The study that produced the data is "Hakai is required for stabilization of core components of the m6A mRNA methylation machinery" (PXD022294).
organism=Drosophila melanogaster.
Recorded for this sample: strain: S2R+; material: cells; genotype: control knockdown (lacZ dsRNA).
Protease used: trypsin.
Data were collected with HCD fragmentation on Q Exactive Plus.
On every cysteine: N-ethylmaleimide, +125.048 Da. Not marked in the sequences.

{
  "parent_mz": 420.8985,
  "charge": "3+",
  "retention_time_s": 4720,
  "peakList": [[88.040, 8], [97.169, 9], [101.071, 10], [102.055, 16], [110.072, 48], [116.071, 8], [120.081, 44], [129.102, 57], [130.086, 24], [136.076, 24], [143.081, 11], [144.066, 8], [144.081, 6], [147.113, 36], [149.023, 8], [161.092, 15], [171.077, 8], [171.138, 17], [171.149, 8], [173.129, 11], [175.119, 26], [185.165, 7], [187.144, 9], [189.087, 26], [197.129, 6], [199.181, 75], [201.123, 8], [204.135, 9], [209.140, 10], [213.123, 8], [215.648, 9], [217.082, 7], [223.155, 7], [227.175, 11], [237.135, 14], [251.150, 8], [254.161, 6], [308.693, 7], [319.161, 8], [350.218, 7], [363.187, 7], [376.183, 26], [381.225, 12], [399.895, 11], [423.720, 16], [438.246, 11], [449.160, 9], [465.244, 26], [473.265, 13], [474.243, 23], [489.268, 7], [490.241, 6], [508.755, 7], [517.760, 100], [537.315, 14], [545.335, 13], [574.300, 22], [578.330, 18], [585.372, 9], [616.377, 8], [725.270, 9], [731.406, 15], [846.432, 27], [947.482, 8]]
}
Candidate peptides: {"LLSTDDAERLK": "99%"}
Explained intensity: 43%
Bonds covered: 7 of 10
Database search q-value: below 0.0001
Protein match: Precocious dissociation of sisters 5, isoform A (pds5, A1Z8S6)
Organism: Drosophila melanogaster
Measured neutral mass: 1259.674 Da
Ions assigned: imm D 88.040; imm E 102.055; y1-H2O+ 129.102; y1-NH3+ 130.086; y1+ 147.113; a2+ 199.181; b2+ 227.175; y5++ 308.693; y7++ 423.720; y8++ 474.243; y9-H2O++ 508.755; y9++ 517.760; y10++ 574.300; y5+ 616.377; y6+ 731.406; y7+ 846.432; y8+ 947.482